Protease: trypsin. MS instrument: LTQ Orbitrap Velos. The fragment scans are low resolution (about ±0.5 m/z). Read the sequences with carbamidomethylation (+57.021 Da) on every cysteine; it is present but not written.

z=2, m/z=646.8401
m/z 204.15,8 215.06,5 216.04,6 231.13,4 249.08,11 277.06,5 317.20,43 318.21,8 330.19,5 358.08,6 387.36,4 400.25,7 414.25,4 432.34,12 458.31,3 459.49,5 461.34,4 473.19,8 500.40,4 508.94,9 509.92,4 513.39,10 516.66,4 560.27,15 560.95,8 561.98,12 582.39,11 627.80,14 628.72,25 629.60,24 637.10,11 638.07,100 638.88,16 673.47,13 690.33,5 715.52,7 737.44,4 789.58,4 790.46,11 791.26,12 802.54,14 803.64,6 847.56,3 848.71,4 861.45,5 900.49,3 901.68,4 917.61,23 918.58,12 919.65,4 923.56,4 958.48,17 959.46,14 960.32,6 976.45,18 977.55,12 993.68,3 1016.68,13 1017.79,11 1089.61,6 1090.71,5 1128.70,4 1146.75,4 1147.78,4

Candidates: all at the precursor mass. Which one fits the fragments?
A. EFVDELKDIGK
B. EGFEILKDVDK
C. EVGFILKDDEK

Answer A: EFVDELKDIGK.

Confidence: near certain, 99%
Explained peaks: y2 204.15, y3 317.20, y4 432.34, y5 560.27, y6 673.47, y7 802.54, y8 917.61, y8++ 459.49, y9 1016.68, y9++ 508.94, y10++ 582.39, b2 277.06, b7 861.45, b8 976.45, b9 1089.61, y4-H2O 414.25, y8-NH3 900.49, b3-H2O 358.08, b4-H2O 473.19, b6-H2O 715.52, b8-H2O 958.48, b10-H2O 1128.70, a2 249.08, p-H2O++ 638.07, y7 13C 803.64, y8 13C 918.58, b8 13C 977.55, b9 13C 1090.71